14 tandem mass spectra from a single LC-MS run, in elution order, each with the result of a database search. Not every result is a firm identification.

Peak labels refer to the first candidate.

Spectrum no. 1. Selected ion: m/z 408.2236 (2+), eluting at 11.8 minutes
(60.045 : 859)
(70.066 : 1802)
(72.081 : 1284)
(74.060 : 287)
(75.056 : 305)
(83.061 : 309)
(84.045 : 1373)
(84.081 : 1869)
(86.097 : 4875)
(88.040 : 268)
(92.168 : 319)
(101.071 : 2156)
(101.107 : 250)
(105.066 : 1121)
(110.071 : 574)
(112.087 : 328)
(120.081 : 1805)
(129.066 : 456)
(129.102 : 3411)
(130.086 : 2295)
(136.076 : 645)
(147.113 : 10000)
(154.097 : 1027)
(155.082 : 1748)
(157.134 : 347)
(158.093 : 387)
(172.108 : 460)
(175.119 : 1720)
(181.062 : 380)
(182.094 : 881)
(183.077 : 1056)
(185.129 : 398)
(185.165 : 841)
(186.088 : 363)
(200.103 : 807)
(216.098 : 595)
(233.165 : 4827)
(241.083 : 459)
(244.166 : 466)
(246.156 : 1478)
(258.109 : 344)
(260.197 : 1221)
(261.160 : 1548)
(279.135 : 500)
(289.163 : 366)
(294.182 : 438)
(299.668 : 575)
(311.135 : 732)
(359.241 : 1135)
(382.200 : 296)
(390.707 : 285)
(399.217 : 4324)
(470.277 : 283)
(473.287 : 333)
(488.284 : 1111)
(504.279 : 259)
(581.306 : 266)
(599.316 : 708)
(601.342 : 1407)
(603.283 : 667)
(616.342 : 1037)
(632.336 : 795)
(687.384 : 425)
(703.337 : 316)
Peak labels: {"L/I immonium": 86.097, "p-H2O++": 399.217, "a1": 101.071, "y1": 175.119, "y2": 246.156, "E-H2O immonium": 84.045, "y3": 359.241, "y4": 488.284, "b2-NH3": 183.077, "y5": 616.342, "b2-H2O": 182.094, "b2": 200.103, "b3-NH3": 311.135, "y5-NH3": 599.316, "y5-H2O++": 299.668, "a2": 172.108, "y6": 687.384, "y1-NH3": 158.093, "R-NH3 immonium": 112.087, "y4-H2O": 470.277}
Plausible peptides: {"QAQELAR": "98%"}

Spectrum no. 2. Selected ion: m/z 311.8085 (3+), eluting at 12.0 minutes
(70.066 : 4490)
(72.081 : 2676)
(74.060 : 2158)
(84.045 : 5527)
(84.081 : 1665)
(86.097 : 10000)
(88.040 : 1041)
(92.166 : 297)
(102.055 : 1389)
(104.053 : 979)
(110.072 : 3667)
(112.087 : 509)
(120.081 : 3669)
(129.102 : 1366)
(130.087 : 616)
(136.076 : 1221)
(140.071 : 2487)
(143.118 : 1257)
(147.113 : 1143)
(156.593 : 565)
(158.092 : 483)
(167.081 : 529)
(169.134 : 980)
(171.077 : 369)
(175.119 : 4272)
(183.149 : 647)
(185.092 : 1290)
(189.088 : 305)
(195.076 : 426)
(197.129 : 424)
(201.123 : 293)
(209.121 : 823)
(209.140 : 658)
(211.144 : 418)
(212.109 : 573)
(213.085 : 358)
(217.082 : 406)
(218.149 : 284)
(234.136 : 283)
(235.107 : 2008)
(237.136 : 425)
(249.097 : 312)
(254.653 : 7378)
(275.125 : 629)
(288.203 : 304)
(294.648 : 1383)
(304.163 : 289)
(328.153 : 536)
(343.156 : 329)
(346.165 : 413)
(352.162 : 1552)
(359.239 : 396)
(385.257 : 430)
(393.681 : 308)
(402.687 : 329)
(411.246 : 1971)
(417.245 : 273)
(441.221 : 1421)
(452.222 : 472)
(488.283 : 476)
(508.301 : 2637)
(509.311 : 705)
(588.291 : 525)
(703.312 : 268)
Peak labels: {"E-H2O immonium": 84.045, "y1": 175.119, "F immonium": 120.081, "H immonium": 110.072, "T immonium": 74.060, "y5++": 352.162, "y3": 441.221, "a1": 102.055, "y4++": 294.648, "D immonium": 88.040, "y3-H2O++": 212.109, "y2++": 156.593, "y4": 588.291, "R-NH3 immonium": 112.087, "y1-NH3": 158.092, "b2-H2O": 213.085, "y6++": 402.687, "y5-H2O++": 343.156, "y6-H2O++": 393.681, "y5": 703.312}
Plausible peptides: {"ETDFEHR": "99%"}

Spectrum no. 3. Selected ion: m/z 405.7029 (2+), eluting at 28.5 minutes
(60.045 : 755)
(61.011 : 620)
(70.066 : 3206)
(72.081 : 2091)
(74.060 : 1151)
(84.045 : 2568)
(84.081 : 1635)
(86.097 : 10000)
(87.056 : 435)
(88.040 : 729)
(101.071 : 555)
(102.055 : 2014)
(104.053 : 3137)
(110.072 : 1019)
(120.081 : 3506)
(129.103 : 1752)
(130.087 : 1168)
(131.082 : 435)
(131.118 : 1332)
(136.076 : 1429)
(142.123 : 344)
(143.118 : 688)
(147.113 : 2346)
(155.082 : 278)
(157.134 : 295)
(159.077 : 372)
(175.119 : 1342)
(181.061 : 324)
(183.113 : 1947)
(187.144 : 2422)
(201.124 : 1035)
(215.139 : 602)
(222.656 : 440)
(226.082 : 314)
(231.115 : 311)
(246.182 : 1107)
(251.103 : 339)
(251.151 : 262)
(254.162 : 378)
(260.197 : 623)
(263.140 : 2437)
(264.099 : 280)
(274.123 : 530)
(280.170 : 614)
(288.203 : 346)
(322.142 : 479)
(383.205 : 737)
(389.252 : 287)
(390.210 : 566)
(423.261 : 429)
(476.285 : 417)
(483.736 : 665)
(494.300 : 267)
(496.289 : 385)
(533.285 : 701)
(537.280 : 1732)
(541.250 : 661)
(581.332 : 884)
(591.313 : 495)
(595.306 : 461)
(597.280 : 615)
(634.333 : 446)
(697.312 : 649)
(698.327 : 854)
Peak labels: {"L/I immonium": 86.097, "F immonium": 120.081, "y5": 537.280, "y1": 175.119, "S immonium": 60.045, "y6": 697.312, "y4": 390.210, "b2": 274.123}
Plausible peptides: {"LC[Carbamidomethyl]FSGAR": "85%", "LC[Carbamidomethyl]GASFR": "10%"}
Another sequence also explains some of the peaks.

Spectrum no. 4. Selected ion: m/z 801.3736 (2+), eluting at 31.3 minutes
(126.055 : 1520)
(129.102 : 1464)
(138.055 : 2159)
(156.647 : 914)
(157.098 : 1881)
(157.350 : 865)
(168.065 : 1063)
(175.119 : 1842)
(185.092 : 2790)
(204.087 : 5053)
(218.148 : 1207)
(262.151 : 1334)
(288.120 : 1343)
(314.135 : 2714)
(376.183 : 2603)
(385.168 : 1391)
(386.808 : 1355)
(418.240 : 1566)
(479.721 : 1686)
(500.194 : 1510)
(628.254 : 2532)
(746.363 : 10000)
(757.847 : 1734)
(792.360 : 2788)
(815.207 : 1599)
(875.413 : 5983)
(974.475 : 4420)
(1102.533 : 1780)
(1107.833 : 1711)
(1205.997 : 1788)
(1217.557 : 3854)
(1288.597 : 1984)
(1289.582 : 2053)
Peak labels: {"y7": 746.363, "y8": 875.413, "y9": 974.475, "y11": 1217.557, "b2": 185.092, "p-H2O++": 792.360, "b3": 314.135, "b6": 628.254, "y12": 1288.597, "a2": 157.098, "y1": 175.119, "y10": 1102.533, "y14++": 757.847, "y4": 418.240, "b5": 500.194, "b4": 385.168, "y2": 262.151}
Plausible peptides: {"SPEADQVEPAC[Carbamidomethyl]GVSR": "99%"}

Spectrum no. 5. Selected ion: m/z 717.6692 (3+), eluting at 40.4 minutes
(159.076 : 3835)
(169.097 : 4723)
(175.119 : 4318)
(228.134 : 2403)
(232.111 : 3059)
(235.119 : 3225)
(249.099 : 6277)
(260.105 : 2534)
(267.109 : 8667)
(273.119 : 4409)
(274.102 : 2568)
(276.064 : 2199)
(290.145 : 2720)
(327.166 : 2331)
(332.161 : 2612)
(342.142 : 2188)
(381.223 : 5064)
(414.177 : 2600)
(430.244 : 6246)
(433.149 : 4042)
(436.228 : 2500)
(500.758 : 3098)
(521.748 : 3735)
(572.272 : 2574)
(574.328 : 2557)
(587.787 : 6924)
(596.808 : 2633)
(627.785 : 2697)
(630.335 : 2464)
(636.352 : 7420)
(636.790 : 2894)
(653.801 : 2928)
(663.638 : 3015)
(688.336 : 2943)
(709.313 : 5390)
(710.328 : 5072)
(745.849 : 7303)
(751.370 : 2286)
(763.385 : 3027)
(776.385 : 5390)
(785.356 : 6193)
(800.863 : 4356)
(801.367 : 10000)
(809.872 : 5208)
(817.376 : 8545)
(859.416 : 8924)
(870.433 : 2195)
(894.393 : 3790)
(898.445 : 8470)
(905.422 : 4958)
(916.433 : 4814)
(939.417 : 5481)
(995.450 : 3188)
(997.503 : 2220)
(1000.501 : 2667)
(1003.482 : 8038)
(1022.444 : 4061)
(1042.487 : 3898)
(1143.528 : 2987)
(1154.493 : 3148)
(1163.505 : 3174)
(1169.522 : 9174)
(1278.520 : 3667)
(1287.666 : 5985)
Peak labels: {"b8": 898.445, "y6": 636.352, "b7": 785.356, "y16-H2O++": 939.417, "y3": 381.223, "y10": 1154.493, "y7": 751.370, "b9": 997.503}
Plausible peptides: {"ALAHYDNIVC[Carbamidomethyl]QDDPSAPHK": "90%"}
Likely co-fragmented peptide: SGQC[Carbamidomethyl]VQAFETHESDVNSVR (3+), giving y1 175.119, b3 273.119, b4 433.149, y5 574.328, y7 776.385, y9 1042.487

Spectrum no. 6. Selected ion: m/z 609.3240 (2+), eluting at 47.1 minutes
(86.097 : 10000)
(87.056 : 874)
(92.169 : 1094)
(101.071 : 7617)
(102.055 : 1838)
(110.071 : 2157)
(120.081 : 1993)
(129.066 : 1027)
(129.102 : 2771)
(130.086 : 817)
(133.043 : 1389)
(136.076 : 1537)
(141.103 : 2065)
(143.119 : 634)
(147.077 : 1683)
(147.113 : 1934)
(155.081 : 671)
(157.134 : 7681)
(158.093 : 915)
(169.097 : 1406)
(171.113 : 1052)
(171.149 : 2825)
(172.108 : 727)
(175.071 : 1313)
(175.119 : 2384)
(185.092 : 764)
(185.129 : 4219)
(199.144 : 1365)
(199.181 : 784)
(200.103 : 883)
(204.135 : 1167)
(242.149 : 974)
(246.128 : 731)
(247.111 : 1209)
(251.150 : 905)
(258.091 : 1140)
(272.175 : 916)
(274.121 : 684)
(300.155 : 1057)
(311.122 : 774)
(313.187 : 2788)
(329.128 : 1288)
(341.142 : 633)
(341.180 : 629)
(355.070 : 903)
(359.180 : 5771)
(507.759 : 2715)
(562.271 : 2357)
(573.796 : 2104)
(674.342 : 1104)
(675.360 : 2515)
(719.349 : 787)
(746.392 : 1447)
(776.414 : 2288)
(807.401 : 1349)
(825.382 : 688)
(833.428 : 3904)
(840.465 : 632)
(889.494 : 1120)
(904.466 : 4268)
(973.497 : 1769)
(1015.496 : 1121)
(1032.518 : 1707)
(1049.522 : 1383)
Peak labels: {"L/I immonium": 86.097, "y1-H2O": 129.102, "y7": 675.360, "y8": 776.414, "y11++": 573.796, "a2": 141.103, "y1": 147.113, "b2": 169.097, "C(cam) immonium": 133.043, "y10": 1049.522, "b3": 329.128, "y2": 204.135, "y9": 889.494, "internal ALD": 300.155, "y1-NH3": 130.086}
Plausible peptides: {"APC[Carbamidomethyl]LTALDTAGK": "90%"}

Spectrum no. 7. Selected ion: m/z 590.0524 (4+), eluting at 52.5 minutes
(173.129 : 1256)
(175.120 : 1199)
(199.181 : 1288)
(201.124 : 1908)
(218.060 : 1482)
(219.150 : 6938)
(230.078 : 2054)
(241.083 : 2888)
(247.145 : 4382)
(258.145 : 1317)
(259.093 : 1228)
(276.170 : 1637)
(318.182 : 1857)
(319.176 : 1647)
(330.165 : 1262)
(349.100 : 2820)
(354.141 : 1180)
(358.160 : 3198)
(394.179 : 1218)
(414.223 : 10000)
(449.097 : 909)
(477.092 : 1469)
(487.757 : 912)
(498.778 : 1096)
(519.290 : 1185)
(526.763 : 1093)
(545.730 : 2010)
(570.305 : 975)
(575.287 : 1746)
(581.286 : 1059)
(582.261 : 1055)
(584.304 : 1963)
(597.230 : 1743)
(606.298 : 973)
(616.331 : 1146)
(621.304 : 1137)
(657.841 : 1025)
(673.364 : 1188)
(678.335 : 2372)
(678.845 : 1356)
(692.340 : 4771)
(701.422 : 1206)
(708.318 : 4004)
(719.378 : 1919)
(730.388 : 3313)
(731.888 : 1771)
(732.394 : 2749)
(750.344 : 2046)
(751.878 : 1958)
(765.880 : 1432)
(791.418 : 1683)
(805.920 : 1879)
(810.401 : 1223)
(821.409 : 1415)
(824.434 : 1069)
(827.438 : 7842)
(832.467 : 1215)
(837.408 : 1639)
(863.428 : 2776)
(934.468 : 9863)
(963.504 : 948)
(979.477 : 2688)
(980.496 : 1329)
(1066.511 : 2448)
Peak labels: {"y9++": 414.223, "y9": 827.438, "b13++": 692.340, "y8": 730.388, "b11++": 575.287, "b6": 597.230, "y3": 319.176, "b14++": 765.880, "internal SLG": 258.145, "y9-NH3": 810.401, "y1": 175.120, "y7": 673.364, "y5": 519.290, "b3": 354.141, "y6": 616.331, "b10++": 526.763, "y16++": 824.434, "b17+++": 581.286, "y10++": 487.757}
Plausible peptides: {"TDHGADIVSRPPHFPGGPSLGSR": "99%"}

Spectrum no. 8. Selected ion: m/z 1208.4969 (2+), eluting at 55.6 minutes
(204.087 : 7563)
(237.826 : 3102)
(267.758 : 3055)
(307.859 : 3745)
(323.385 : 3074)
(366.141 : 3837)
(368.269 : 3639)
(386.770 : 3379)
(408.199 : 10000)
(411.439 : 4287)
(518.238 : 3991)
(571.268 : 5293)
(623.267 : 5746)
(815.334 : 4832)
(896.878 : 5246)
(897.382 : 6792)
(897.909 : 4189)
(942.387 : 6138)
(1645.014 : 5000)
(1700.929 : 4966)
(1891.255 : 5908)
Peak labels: {"b5": 408.199, "y8": 942.387, "y5": 623.267, "b6": 571.268, "b8": 815.334}
Plausible peptides: {"GGGVHYEDAC[Carbamidomethyl]GELEFGDDETMK": "60%"}

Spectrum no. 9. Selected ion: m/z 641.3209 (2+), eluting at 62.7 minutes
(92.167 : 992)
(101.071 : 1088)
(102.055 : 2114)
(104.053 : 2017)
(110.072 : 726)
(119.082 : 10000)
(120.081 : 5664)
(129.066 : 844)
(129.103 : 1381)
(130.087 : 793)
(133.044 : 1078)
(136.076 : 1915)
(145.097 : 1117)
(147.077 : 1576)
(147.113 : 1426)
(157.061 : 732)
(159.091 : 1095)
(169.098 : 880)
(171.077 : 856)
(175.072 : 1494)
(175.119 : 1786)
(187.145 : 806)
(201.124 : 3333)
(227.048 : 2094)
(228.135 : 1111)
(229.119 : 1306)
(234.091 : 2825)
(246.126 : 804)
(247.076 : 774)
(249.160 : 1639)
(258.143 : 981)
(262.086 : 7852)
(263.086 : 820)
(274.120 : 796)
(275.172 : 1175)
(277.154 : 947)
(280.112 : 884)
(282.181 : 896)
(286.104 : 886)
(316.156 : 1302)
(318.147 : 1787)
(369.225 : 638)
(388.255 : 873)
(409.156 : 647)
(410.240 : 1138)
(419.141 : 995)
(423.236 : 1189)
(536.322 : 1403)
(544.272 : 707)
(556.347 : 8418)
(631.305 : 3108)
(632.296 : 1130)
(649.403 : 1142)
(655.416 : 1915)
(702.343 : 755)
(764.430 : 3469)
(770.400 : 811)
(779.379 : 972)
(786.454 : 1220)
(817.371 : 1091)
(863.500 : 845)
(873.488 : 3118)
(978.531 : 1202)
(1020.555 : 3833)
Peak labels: {"y5": 556.347, "b2": 262.086, "F immonium": 120.081, "y9": 1020.555, "y8": 873.488, "a2": 234.091, "M immonium": 104.053, "y6": 655.416, "internal SMV": 318.147, "y1": 147.113, "y1-H2O": 129.103, "y7": 786.454, "y2": 275.172, "internal PALQ": 410.240, "Q immonium": 101.071, "C(cam) immonium": 133.044, "y2-NH3": 258.143, "internal PAL": 282.181, "y3": 388.255, "y1-NH3": 130.087, "b3": 409.156}
Plausible peptides: {"TC[Carbamidomethyl]FSMVPALQK": "99%"}

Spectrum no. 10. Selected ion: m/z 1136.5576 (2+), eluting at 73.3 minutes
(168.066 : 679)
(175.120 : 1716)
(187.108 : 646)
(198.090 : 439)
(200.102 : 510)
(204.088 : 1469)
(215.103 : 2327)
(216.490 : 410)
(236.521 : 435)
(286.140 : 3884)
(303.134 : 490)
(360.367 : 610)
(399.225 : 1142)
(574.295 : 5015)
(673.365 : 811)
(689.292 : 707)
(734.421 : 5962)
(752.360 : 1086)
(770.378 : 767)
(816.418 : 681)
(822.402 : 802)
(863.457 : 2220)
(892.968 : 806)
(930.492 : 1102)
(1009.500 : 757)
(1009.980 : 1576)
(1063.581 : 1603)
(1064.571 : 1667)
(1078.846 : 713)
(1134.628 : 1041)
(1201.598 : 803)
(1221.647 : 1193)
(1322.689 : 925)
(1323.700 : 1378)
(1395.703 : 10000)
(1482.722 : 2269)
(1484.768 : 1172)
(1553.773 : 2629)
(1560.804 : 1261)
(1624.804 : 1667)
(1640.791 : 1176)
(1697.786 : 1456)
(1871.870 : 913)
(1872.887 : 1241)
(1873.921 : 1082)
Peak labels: {"y13": 1395.703, "y5": 574.295, "internal DVA": 286.140, "y15": 1553.773, "y1": 175.120, "y16": 1624.804, "y8": 930.492, "y6": 673.365, "y11": 1201.598, "b2": 200.102}
Plausible peptides: {"AQSFDVASAPPAAEWAVPQSSR": "90%"}

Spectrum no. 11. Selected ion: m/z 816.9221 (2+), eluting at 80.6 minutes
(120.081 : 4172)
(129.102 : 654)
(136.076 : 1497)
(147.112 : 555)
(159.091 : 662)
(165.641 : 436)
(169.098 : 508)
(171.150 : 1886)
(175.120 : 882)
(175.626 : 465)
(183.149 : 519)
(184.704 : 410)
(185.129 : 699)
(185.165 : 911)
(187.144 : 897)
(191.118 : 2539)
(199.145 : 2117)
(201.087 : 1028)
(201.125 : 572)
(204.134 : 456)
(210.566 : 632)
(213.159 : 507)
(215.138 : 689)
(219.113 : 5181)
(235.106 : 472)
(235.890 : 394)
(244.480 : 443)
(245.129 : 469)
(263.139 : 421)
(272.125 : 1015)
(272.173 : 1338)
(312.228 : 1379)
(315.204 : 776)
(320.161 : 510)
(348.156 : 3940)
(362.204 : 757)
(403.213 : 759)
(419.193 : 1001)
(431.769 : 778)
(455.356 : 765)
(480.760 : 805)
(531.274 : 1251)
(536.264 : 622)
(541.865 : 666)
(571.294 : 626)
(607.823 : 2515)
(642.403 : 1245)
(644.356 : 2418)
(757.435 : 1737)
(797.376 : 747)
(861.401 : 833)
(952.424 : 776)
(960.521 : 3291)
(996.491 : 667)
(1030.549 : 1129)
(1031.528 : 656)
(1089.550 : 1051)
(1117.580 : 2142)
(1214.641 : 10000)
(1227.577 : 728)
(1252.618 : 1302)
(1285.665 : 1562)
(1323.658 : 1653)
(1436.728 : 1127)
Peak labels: {"y10": 1214.641, "b2": 219.113, "F immonium": 120.081, "b3": 348.156, "a2": 191.118, "y10++": 607.823, "y5": 644.356, "y9": 1117.580, "y6": 757.435, "y11": 1285.665, "y2": 272.173, "y4": 531.274, "y8": 1030.549, "internal AE": 201.087, "internal AEA": 272.125, "b4": 419.193, "y1": 175.120, "y3": 403.213, "internal PSC[Carbamidomethyl]LI": 571.294, "a3": 320.161, "internal AP": 169.098}
Plausible peptides: {"FAEAPSC[Carbamidomethyl]LIIQMPR": "99%"}

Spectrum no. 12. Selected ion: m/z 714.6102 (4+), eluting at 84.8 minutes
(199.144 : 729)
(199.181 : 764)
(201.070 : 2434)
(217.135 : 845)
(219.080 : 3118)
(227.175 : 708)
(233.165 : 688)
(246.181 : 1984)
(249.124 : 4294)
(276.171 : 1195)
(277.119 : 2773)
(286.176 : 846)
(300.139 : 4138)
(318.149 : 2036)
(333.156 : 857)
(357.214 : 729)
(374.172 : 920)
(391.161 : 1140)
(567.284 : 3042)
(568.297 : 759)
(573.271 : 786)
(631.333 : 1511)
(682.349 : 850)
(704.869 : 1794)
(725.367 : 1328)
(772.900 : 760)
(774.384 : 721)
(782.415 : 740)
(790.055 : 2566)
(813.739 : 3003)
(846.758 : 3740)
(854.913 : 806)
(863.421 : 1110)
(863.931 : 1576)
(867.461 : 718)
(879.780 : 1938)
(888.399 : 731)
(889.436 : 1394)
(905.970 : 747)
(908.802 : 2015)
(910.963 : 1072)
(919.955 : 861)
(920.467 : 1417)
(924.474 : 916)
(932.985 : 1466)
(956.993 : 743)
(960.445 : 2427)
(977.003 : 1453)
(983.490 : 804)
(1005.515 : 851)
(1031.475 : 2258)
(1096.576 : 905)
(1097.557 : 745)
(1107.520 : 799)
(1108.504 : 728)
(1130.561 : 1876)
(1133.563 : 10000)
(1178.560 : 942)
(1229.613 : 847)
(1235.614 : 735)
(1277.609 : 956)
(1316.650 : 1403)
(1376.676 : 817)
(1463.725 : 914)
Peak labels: {"y9": 1133.563, "internal FE-CO": 249.124, "b3-H2O": 300.139, "y21+++": 846.758, "b2": 219.080, "y9++": 567.284, "y20+++": 813.739, "internal FE": 277.119, "y19+++": 790.055, "b2-H2O": 201.070, "b3": 318.149, "y23+++": 908.802, "y2": 246.181, "y22+++": 879.780, "y11++": 704.869, "y10++": 631.333, "y7": 889.436, "internal FK": 276.171, "internal PFE": 374.172, "internal SVV": 286.176, "internal PFEQA": 573.271, "internal VV": 199.144, "y3-H2O": 357.214, "internal PVREEY": 774.384}
Plausible peptides: {"MSVVAPVREEYADFKPFEQAWEVK": "90%"}

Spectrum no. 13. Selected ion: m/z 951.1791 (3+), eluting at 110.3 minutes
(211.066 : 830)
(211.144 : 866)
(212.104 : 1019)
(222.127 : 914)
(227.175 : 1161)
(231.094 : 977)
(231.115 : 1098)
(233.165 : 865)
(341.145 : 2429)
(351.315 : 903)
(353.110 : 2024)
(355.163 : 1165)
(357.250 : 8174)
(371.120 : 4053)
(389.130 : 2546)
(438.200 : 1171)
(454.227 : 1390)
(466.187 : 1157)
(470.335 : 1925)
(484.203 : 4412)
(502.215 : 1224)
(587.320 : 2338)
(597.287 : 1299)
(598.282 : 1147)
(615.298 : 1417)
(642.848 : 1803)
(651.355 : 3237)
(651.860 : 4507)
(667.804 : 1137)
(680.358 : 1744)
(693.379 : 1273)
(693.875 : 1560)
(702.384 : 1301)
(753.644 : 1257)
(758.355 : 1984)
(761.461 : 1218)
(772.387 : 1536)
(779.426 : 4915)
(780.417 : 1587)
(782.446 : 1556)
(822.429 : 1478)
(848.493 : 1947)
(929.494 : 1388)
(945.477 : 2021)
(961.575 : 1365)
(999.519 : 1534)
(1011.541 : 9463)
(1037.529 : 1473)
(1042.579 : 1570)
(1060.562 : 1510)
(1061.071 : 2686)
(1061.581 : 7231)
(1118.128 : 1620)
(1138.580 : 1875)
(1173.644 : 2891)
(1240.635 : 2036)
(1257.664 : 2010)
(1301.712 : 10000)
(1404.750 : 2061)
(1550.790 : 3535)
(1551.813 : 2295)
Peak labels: {"y11": 1301.712, "y3": 357.250, "b7": 779.426, "b12-H2O++": 651.860, "b14": 1550.790, "y11++": 651.355, "b11": 1173.644, "internal EPN": 341.145, "b11++": 587.320, "b13-NH3": 1404.750, "y7": 848.493, "y4": 470.335, "y11-NH3++": 642.848, "b6": 680.358, "b10": 1060.562, "b19-NH3++": 1037.529, "internal PNEI": 454.227, "y8": 961.575, "b13-H2O++": 702.384, "y6": 761.461, "internal PN": 212.104, "internal LP": 211.144}
Plausible peptides: {"IANLMHVPPSLFTEPNEISQYLPIK": "90%"}

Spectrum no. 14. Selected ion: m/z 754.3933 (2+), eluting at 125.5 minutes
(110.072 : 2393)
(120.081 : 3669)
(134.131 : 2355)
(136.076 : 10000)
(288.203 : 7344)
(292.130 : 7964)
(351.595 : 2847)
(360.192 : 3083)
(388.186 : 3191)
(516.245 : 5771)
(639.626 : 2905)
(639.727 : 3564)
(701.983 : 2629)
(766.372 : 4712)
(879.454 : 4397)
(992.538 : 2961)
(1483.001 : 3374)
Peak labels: {"Y immonium": 136.076, "internal YQ": 292.130, "y2": 288.203, "b4": 516.245, "y6": 766.372, "y7": 879.454, "F immonium": 120.081, "b3": 388.186, "a3": 360.192, "y8": 992.538}
Plausible peptides: {"[Gln->pyro-Glu]-QLYQILTDFDIR": "90%"}

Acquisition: This sample is of Mus musculus origin. Proteins were proteolysed with trypsin. MS2 spectra: HCD, acquired on Q Exactive.